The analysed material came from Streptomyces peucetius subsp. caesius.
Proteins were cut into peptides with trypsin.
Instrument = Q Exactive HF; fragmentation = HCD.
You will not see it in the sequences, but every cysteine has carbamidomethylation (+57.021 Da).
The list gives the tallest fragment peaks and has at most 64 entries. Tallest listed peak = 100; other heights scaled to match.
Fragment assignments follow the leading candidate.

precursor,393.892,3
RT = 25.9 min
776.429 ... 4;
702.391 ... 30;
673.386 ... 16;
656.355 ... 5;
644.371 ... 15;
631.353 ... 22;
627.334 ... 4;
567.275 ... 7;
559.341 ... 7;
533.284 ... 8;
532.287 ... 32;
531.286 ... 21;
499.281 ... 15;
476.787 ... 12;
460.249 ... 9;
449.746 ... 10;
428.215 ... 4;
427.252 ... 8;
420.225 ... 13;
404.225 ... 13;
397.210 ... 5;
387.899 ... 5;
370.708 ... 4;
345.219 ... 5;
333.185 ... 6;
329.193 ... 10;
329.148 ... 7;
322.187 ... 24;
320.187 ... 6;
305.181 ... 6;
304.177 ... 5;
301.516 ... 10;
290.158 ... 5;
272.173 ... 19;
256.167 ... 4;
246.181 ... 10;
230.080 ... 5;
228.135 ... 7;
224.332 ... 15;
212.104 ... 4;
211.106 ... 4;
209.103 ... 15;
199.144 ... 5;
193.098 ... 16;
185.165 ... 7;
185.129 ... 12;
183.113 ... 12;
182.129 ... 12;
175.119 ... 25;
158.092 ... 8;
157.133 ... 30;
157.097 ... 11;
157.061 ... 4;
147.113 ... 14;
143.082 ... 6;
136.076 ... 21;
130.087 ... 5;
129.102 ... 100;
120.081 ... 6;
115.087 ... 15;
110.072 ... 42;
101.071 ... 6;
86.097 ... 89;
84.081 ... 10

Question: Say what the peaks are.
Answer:
175.119 → y1
333.185 → y3
404.225 → y4
532.287 → y6
631.353 → y7
702.391 → y8
420.225 → y9^2
157.097 → b2
228.135 → b3
158.092 → y1-17
129.102 → a2
115.087 → int AA-28
143.082 → int AA
157.133 → int AL-28
185.129 → int AL
209.103 → int HA
322.187 → int ALH
86.097 → immonium L/I
110.072 → immonium H

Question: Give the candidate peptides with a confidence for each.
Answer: GVALHAVGAASAR
Posterior probability: 99%

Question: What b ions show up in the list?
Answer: b2 and b3.

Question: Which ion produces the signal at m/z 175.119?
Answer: For m/z 175.119, the assignment is y1: the last residue (R), charge 1+.

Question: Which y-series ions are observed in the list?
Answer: y1, y3, y4, y6, y7, y8 and y9.

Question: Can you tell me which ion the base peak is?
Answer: The signal at m/z 129.102 is annotated a2: the first 2 residues (GV), charge 1+, minus CO.